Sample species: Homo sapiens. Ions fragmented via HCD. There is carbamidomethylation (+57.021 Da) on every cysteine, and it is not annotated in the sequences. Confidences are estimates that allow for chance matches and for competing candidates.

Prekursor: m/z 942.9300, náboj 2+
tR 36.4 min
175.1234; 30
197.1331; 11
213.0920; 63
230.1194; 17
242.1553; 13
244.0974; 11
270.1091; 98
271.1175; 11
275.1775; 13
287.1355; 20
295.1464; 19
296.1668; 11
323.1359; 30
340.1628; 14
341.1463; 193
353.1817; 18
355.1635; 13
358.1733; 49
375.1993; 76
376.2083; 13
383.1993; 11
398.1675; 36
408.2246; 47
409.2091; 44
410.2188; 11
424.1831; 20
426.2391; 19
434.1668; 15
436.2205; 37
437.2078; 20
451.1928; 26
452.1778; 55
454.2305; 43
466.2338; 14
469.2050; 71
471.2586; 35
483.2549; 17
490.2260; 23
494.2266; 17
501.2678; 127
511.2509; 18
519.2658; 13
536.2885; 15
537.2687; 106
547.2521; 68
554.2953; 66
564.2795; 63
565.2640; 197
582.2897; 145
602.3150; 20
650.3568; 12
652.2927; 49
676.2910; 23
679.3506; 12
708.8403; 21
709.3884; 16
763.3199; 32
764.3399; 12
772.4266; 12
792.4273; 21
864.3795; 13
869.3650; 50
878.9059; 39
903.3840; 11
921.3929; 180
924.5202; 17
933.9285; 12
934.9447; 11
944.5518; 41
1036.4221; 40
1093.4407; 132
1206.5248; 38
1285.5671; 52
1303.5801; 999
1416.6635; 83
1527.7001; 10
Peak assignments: 375.1993 is y3+, 490.2260 is y4+, 676.2910 is y6+, 763.3199 is y7+, 864.3795 is y8+, 921.3929 is y9+, 1036.4221 is y10+, 1093.4407 is y11+, 1206.5248 is y12+, 1303.5801 is y13+, 652.2927 is y13++, 1416.6635 is y14+, 708.8403 is y14++, 878.9059 is y17++, 341.1463 is b4+, 469.2050 is b5+, 582.2897 is b6+, 792.4273 is b8+, 287.1355 is y2-NH3+, 358.1733 is y3-NH3+, 903.3840 is y9-H2O+, 1285.5671 is y13-H2O+, 1527.7001 is y15-NH3+, 323.1359 is b4-H2O+, 451.1928 is b5-H2O+, 452.1778 is b5-NH3+, 564.2795 is b6-H2O+, 565.2640 is b6-NH3+, 554.2953 is a6+, 933.9285 is p-H2O++, 270.1091 is int GPD, 398.1675 is int GPDQ, 454.2305 is int PDQL
Best candidate: AGPDQLPLGDGTSGEDAER
Assignment confidence: 0.99
Mods: none | Calculated mass: 1883.8497 Da | Error: -2.3 ppm | Organism: Homo sapiens | Observed mass: 1883.845 Da | Stretches of unproven order: A1-G2, P3-D4, G14-E15, A17-R19